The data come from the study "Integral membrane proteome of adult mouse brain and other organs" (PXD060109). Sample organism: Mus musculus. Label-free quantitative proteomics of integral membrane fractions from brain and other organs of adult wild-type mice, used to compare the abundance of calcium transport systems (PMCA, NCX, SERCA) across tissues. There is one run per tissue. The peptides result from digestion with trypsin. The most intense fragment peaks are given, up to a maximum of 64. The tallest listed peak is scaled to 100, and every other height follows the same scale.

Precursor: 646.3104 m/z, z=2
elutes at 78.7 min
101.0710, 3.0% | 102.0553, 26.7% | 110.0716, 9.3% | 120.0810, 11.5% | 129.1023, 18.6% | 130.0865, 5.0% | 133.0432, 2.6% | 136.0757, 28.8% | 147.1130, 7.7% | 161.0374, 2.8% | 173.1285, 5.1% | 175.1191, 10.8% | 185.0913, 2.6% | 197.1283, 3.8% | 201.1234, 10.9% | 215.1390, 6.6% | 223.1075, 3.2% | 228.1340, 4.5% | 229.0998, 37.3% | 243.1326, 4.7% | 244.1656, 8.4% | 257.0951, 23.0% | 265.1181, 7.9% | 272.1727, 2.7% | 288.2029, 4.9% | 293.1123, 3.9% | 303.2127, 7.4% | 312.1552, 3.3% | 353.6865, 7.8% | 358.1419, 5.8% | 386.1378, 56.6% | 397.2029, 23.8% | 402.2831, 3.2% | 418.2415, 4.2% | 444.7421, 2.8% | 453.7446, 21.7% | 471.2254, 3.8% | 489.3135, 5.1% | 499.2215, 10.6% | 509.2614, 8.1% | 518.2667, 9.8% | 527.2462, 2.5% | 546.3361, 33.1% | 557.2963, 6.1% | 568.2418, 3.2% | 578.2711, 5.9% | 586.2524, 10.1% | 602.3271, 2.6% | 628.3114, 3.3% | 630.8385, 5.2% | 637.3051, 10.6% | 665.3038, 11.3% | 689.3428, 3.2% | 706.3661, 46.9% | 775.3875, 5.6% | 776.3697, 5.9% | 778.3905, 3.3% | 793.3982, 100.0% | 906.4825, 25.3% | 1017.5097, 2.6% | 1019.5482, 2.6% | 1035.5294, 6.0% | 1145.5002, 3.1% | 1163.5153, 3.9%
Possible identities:
1. C[Pyro-carbamidomethyl]IELSC[Carbamidomethyl]GSVRK	moderate
Precursor neutral mass: 1290.606 Da
Assigned peaks: 102.0553 (imm E) | 129.1023 (y1-18) | 130.0865 (y1-17) | 133.0432 (imm C(cam)) | 147.1130 (y1) | 173.1285 (int LS-28) | 201.1234 (int LS) | 215.1390 (int IE-28) | 229.0998 (a2) | 243.1326 (int IE) | 257.0951 (b2) | 303.2127 (y2) | 353.6865 (y6^2+) | 358.1419 (a3) | 386.1378 (b3) | 397.2029 (y7^2+) | 402.2831 (y3) | 444.7421 (y8-18^2+) | 453.7446 (y8^2+) | 471.2254 (a4) | 489.3135 (y4) | 499.2215 (b4) | 509.2614 (y9-18^2+) | 518.2667 (y9^2+) | 546.3361 (y5) | 568.2418 (b5-18) | 586.2524 (b5) | 637.3051 (precursor-18^2+) | 689.3428 (y6-17) | 706.3661 (y6) | 775.3875 (y7-18) | 776.3697 (y7-17) | 793.3982 (y7) | 906.4825 (y8) | 1017.5097 (y9-18) | 1035.5294 (y9) | 1145.5002 (b10)